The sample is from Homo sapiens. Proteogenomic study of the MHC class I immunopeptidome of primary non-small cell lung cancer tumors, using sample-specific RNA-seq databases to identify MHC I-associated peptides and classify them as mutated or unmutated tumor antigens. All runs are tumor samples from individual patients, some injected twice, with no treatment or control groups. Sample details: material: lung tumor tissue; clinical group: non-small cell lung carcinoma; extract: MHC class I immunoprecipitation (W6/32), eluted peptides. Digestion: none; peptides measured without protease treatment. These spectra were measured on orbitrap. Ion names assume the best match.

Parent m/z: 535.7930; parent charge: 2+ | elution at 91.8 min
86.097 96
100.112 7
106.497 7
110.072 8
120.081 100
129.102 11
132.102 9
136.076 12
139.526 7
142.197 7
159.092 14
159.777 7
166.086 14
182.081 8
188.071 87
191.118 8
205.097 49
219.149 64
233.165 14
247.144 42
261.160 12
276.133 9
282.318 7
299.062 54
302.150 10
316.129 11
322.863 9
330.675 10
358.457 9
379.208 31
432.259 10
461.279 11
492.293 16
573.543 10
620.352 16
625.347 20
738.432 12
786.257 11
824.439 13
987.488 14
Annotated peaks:
205.097 → y1 +W
824.439 → y7
247.144 → b2 +VF
625.347 → b6
738.432 → b7 +L
316.129 → y2-NH3
219.149 → a2
233.165 → int. FI-CO
261.160 → int. FI
379.208 → int. IGHA
86.097 → imm(L/I)
110.072 → imm(H)
120.081 → imm(F)
159.092 → imm(W)
Putative peptide: VFIGHALQW
Chance of being right: 98%
Modified residues: none
Chemical formula: C53H75N13O11
Monoisotopic mass: 1069.5709 Da
Order taken from the database: V1-F2, I3-A6